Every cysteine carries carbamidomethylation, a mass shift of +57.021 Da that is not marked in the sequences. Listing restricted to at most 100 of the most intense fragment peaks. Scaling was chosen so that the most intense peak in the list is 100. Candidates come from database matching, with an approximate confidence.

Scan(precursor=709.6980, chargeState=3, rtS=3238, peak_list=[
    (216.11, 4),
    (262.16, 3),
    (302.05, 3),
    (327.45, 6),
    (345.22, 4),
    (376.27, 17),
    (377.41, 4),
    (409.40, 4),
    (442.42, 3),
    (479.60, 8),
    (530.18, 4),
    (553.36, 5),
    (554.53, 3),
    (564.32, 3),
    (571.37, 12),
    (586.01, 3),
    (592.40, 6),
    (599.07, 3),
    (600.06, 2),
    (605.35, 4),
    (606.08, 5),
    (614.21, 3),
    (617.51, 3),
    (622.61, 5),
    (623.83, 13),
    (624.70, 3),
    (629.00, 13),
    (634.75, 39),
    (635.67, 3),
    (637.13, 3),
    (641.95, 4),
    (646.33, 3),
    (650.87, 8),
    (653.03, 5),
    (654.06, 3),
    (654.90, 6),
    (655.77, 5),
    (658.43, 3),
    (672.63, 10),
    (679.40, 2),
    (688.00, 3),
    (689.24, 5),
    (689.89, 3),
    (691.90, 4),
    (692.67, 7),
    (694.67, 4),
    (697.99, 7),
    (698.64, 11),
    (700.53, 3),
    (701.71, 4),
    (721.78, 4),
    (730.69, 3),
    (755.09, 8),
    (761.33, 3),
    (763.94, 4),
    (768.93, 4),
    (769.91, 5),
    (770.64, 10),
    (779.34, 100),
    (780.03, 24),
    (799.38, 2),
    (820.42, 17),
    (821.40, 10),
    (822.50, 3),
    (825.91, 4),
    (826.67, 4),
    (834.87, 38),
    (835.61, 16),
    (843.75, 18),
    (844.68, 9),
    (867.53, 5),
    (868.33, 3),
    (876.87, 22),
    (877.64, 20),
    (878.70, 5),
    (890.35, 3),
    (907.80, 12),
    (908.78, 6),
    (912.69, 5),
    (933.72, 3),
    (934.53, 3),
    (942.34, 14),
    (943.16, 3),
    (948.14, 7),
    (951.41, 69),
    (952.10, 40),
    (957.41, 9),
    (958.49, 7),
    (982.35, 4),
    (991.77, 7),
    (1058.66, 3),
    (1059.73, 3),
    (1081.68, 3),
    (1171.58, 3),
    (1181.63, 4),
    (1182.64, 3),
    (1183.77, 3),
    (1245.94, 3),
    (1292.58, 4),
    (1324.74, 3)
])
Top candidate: IISKEPSGAWTHDITDAASK
Assignment confidence: very high
Modifications: none
Calculated mass: 2126.0644 Da
Precursor neutral mass: 2126.072 Da
Residues the ladder does not order: P6-G8, A9-T11, D13-I14, T15-D16, A17-K20
Fragment annotation: y(2)-H2O+ 216.11; y(4)+ 376.27; y(4)+ isotope 377.41; b(5)-H2O+ 553.36; b(5)+ 571.37; y(6)+ 592.40; y(18)+++ 634.75; y(12)++ 658.43; y(15)++ 779.34; y(8)+ 820.42; y(8)+ isotope 821.40; y(16)-H2O++ or y(16)-NH3++ 834.87; y(16)++ 843.75; b(16)++ 876.87; y(17)++ 907.80; y(18)++ 951.41; y(9)+ 957.41; y(9)+ isotope 958.49

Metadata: Conditions of this sample: material: root nodule bacteroids. Digest: trypsin. Spectra were recorded on LTQ Orbitrap using CID fragmentation. Fragments were measured at unit resolution, so match them within 0.5 m/z.